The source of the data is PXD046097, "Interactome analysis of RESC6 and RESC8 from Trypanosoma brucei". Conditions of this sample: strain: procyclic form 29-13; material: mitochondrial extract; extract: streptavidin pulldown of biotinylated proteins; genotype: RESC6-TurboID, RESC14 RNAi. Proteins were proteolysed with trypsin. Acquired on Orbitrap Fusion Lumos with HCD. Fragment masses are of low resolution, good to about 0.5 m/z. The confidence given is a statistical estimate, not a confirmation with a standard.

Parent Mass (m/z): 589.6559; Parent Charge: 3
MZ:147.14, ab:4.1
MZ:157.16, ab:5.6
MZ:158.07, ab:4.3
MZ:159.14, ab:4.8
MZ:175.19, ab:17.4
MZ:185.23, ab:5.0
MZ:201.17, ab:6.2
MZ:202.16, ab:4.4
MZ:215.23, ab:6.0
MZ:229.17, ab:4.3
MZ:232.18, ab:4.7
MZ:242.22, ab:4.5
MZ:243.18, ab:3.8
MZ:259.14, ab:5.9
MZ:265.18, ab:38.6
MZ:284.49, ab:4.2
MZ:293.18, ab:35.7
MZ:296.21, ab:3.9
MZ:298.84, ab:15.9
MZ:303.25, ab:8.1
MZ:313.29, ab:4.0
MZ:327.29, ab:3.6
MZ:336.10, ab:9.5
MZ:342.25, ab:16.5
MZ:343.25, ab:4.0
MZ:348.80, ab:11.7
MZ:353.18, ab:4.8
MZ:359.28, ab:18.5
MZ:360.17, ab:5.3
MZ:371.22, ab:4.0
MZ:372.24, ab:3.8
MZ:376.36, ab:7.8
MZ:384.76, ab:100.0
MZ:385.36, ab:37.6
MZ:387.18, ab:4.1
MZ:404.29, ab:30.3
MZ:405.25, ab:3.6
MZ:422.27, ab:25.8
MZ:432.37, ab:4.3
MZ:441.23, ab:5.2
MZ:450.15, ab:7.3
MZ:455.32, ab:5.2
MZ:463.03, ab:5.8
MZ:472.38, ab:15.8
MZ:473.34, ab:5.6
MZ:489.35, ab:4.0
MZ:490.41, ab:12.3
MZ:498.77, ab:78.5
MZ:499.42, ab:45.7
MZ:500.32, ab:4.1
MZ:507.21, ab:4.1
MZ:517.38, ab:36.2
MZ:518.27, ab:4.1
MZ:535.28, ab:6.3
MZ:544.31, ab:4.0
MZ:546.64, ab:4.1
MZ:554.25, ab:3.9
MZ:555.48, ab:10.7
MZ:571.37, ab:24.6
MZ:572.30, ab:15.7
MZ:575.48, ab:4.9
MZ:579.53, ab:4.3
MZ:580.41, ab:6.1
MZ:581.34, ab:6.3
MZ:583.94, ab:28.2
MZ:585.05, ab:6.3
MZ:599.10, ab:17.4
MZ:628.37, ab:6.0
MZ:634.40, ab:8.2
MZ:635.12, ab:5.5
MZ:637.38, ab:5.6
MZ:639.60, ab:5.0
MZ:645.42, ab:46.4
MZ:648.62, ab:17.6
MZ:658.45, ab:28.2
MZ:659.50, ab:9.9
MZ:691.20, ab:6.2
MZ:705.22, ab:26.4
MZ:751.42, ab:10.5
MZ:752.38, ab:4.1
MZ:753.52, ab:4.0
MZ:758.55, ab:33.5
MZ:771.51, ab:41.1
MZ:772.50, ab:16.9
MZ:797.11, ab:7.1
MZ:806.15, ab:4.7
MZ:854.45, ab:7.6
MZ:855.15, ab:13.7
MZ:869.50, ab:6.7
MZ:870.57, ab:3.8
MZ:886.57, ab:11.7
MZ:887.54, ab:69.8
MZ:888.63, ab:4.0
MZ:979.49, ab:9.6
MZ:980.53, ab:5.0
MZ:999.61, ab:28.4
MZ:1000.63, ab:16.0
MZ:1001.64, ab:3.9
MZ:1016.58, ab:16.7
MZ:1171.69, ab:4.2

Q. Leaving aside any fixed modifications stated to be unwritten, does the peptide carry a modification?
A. No modification to report.

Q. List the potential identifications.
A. RRPGEGDIDLSVLPSR
Certainty: confident

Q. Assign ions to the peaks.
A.
  384.76 b7^2
  498.77 b9^2
  771.51 y7
  999.61 y9
  583.94 parent-18^3
  658.45 y6
  705.22 b13^2
  571.37 y5
  359.28 y3
  648.62 b12^2
  175.19 y1
  599.10 b11^2
  772.50 y7 13C
  342.25 y3-17
  1000.63 y9 13C
  298.84 b5^2
  472.38 y4
  886.57 y8
  555.48 b10^2
  751.42 b7-17
  659.50 y6 13C
  979.49 b9-17
  473.34 y4 13C
  360.17 y3 13C
  455.32 y4-17
  441.23 b8^2
  980.53 b9-17 13C
  806.15 y15^2
  1171.69 y11
  752.38 b7-17 13C
  313.29 b2
  296.21 b2-17

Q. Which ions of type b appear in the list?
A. b2, b5, b7, b8, b9, b10, b11, b12 and b13.

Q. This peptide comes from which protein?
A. Enoyl-CoA hydratase/isomerase domain-containing protein (Tb11.01.1910, Q383R4), residues 174 to 189.

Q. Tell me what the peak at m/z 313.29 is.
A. Identity of m/z 313.29: b2 - the first 2 residues (RR), charge 1+.

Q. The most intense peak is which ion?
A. Ion: b7^2. m/z: 384.76. Corresponds to the first 7 residues (RRPGEGD), charge 2+.